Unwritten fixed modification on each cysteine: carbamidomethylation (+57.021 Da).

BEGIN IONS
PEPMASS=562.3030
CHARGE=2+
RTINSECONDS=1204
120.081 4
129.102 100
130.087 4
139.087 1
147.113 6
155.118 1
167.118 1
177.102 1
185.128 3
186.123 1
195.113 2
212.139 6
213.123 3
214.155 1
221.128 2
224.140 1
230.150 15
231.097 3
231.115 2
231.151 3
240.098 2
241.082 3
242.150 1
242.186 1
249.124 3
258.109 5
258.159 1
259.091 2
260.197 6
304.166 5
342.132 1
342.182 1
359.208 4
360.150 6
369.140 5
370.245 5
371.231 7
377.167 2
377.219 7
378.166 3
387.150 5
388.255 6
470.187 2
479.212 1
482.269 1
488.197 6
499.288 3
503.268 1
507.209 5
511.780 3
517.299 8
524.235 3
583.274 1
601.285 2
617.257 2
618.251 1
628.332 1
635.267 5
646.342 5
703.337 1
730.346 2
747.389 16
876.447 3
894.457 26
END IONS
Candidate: TKFTEEQLK
Reliability: 0.99
Modified residues: none
Elemental formula: C50H82N12O17
Theoretical neutral mass: 1122.5921 Da
Error: -0.6 ppm
Share of listed intensity explained: 78%
Bond coverage: 8 of 8
Order taken from the database: none
Assignments: 147.113 = y1, 260.197 = y2, 388.255 = y3, 517.299 = y4, 646.342 = y5, 747.389 = y6, 894.457 = y7, 511.780 = y8++, 230.150 = b2, 377.219 = b3, 129.102 = y1-H2O, 130.087 = y1-NH3, 242.186 = y2-H2O, 370.245 = y3-H2O, 371.231 = y3-NH3, 499.288 = y4-H2O, 628.332 = y5-H2O, 876.447 = y7-H2O, 503.268 = y8-NH3++, 212.139 = b2-H2O, 213.123 = b2-NH3, 359.208 = b3-H2O, 369.140 = int(EEQ-H2O), 378.166 = int(FTE), 387.150 = int(EEQ), 488.197 = int(TEEQ), 507.209 = int(FTEE), 120.081 = F immonium, 231.151 = b2 iso1

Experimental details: Conditions of this sample: run type: standard. Ions fragmented via HCD. Material: synthetic peptides.